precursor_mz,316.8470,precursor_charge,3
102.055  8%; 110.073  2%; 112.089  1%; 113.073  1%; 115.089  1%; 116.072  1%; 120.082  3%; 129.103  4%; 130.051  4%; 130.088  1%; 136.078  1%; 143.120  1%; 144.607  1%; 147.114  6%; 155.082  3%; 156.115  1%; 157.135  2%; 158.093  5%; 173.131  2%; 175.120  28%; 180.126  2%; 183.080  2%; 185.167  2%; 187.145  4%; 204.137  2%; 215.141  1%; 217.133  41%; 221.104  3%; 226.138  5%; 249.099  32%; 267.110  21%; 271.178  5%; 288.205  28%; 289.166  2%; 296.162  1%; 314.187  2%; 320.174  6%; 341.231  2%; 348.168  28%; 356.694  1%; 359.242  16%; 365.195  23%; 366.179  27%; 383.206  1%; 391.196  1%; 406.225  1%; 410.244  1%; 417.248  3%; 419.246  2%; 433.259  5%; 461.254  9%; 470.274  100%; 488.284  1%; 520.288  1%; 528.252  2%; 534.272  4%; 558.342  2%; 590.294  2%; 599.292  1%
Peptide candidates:
  EHVIE[Dehydrated]ALR: 0.90
Mods: dehydration on E5; Elemental formula: C42H69N13O12; Error: +0.3 ppm; Matched intensity: 68%; Cleavages seen: 7 of 7; Measured neutral mass: 947.519 Da
Annotated peaks: 175.120 = y1; 288.205 = y2; 144.607 = y2²⁺; 359.242 = y3; 180.126 = y3²⁺; 470.274 = y4; 410.244 = y7²⁺; 267.110 = b2; 366.179 = b3; 590.294 = b5; 158.093 = y1-NH3; 271.178 = y2-NH3; 341.231 = y3-H2O; 249.099 = b2-H2O; 348.168 = b3-H2O; 461.254 = b4-H2O; 102.055 = a1; 296.162 = internal IE[Dehydrated]A; 110.073 = imm. H; 112.089 = imm. R-NH3

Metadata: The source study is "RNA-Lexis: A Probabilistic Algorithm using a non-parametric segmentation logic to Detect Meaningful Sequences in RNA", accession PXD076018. Sample: Homo sapiens. Cleaved with trypsin. The spectra were recorded on Orbitrap Exploris 480. These are deconvoluted peaks, so an ion of higher charge, the precursor included, can appear at its 1+ m/z.